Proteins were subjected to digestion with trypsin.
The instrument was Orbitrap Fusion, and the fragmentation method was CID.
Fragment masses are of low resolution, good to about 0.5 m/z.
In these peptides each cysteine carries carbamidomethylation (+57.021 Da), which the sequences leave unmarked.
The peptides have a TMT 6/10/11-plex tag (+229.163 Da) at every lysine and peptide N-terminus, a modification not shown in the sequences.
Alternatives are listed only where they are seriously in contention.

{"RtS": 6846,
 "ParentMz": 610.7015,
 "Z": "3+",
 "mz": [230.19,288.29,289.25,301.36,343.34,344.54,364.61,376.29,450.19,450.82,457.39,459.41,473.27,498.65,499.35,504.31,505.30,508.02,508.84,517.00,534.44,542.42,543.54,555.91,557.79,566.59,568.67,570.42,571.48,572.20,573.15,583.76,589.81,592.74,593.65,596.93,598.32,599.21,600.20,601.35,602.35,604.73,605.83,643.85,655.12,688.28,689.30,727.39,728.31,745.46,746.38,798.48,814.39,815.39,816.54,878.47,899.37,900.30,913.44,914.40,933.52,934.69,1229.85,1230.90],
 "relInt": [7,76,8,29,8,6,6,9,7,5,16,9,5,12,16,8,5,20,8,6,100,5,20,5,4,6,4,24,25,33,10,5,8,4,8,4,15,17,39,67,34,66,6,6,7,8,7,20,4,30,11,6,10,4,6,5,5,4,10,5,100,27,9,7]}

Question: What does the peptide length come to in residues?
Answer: 14 amino acid residues.

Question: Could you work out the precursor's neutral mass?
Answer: That works out to 1829.083 Da: (m/z − 1.00728) × 3.

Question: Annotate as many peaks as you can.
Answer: 376.29 [y1 +K]; 504.31 [y2 +Q]; 601.35 [y3 +P]; 688.28 [y4 +S]; 745.46 [y5 +G]; 816.54 [y6 +A]; 459.41 [y7(2+) +T]; 570.42 [b4]; 814.39 [b6 +PF]; 913.44 [b7 +V]; 508.02 [b8(2+) +T]; 543.54 [b9(2+) +A]; 572.20 [b10(2+) +G]; 1229.85 [b11 +S]; 727.39 [y5-H2O]; 798.48 [y6-H2O]; 534.44 [b9-H2O(2+)]; 542.42 [a4]; 301.36 [y3(2+) or a1]; 457.39 [b3 or b7(2+)]; 604.73 [prec-H2O(3+)]; 602.35 [y3 isotope]; 728.31 [y5-H2O isotope]; 746.38 [y5 isotope]; 815.39 [b6 isotope]; 914.40 [b7 isotope]; 1230.90 [b11 isotope]

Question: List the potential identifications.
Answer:
* VGAIPFVTAGSPQK, 99%

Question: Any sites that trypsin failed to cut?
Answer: No missed cleavages.